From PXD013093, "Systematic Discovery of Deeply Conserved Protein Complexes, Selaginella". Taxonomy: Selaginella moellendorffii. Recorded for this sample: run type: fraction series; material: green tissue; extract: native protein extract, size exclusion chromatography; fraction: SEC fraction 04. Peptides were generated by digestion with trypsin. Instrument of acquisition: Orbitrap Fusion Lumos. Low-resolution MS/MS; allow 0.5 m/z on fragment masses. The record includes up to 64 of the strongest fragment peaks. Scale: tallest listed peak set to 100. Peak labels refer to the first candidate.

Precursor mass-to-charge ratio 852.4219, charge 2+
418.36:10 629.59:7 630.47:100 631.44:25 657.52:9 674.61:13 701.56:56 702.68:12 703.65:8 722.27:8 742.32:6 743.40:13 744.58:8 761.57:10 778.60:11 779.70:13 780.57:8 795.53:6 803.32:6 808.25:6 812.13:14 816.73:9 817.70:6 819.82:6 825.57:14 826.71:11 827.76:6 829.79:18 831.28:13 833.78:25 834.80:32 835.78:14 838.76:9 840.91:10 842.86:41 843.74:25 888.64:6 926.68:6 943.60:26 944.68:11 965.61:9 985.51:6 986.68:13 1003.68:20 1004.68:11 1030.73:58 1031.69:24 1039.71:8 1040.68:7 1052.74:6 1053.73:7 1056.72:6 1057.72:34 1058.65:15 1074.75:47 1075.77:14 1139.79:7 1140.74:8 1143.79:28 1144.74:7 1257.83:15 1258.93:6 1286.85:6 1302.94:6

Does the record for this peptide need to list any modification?
No reportable modification.

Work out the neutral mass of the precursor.
1702.829 Da, i.e. (m/z − 1.00728) × 2.

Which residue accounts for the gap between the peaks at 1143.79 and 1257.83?
A difference of 114.04 is observed; it matches asparagine (N), residue mass 114.04.

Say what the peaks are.
ion	m/z
y4+	418.36
y6+ +PD	630.47
y7+ +A	701.56
y9+ +NQ	943.60
y10+ +S	1030.73
y11+ +L	1143.79
y12+ +N	1257.83
y12++	629.59
b6+	674.61
b7+ +S	761.57
b9+ +NQ	1003.68
b10+ +A	1074.75
b12+ +PD	1286.85
y9-NH3+	926.68
b6-NH3+	657.52
b9-NH3+	986.68
b10-H2O+	1056.72
b10-NH3+	1057.72
y6+ isotope	631.44
y7+ isotope	702.68
y9+ isotope	944.68
b9+ isotope	1004.68
y10+ isotope	1031.69
b10-NH3+ isotope	1058.65
b10+ isotope	1075.77
y11+ isotope	1144.74
y12+ isotope	1258.93

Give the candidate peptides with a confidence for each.
  IADFNLSNQAPDTAAR: confident

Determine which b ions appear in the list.
b6, b7, b9, b10 and b12.

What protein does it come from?
Protein kinase domain-containing protein (SELMODRAFT_149642, D8RT05), residues 212 to 227.

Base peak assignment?
Peak at m/z 630.47, assigned y6+: the last 6 residues (PDTAAR), charge 1+.